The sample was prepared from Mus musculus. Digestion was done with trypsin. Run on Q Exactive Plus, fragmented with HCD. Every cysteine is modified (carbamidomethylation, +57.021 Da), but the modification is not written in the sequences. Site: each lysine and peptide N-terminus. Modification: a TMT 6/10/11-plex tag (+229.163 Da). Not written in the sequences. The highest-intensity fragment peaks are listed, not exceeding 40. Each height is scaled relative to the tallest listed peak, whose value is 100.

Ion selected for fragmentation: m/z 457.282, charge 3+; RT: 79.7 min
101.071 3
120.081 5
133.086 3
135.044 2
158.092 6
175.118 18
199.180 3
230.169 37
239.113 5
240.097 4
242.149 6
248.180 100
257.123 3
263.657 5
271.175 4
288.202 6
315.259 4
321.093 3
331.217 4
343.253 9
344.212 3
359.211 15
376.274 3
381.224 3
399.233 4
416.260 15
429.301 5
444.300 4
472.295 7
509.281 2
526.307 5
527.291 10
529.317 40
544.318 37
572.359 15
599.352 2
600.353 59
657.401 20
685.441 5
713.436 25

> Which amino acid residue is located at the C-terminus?
It is arginine (R).

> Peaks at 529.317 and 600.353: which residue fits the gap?
The two peaks differ by 71.036; this matches alanine (A), residue mass 71.037.

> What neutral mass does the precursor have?
1368.824 Da, which is the difference m/z − 1.00728 multiplied by 3.

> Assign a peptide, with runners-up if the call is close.
EIGALLQQLR (0.99)

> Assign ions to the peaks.
600.353 [b4], 529.317 [b3], 230.169 [whole tag], 544.318 [y4], 713.436 [b5], 657.401 [y5], 175.118 [y1], 572.359 [a4], 359.211 [b1], 416.260 [y3], 527.291 [y4-NH3], 472.295 [b2], 158.092 [y1-NH3], 288.202 [y2], 242.149 [int(LQ)], 526.307 [y4-H2O], 685.441 [a5], 271.175 [y2-NH3], 331.217 [a1], 444.300 [a2], 399.233 [y3-NH3], 101.071 [imm(Q)], 257.123 [int(QQ)]

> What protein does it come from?
CCA tRNA nucleotidyltransferase 1, mitochondrial (Trnt1, Q8K1J6), residues 403 to 412.

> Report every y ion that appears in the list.
y1, y2, y3, y4 and y5.